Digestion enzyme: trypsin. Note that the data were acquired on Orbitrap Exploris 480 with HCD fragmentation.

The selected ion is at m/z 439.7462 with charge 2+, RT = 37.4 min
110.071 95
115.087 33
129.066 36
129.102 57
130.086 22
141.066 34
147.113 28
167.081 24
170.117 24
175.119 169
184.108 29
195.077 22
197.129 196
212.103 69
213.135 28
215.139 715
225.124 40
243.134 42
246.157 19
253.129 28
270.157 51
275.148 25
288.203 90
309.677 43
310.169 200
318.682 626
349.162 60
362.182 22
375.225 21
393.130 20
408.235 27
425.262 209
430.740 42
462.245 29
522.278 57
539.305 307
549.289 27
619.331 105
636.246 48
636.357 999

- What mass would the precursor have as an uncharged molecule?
  Mass (neutral) 877.478 Da, computed as (m/z − 1.00728) × 2.

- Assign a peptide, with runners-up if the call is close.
  ELPNHIR [0.99]

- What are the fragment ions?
  y(5): 636.357
a(2): 215.139
y(5)^2+: 318.682
y(4): 539.305
y(3): 425.262
y(5)-NH3^2+: 310.169
y(1): 175.119
y(5)-NH3: 619.331
immonium H: 110.071
y(2): 288.203
int. PN: 212.103
int. PNH: 349.162
y(4)-NH3: 522.278
y(4)^2+: 270.157
prec-H2O^2+: 430.740
b(2): 243.134
b(2)-H2O: 225.124
int. PN-CO: 184.108
int. LPNH: 462.245
y(3)-NH3: 408.235
y(6)^2+: 375.225

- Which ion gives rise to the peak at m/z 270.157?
  The m/z 270.157 peak is y(4)^2+, meaning the last 4 residues (NHIR), charge 2+.

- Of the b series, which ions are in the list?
  b2.

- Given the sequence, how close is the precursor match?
  By calculation the m/z is 439.7458, which means an error of +1.0 ppm.

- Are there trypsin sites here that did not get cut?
  None were missed.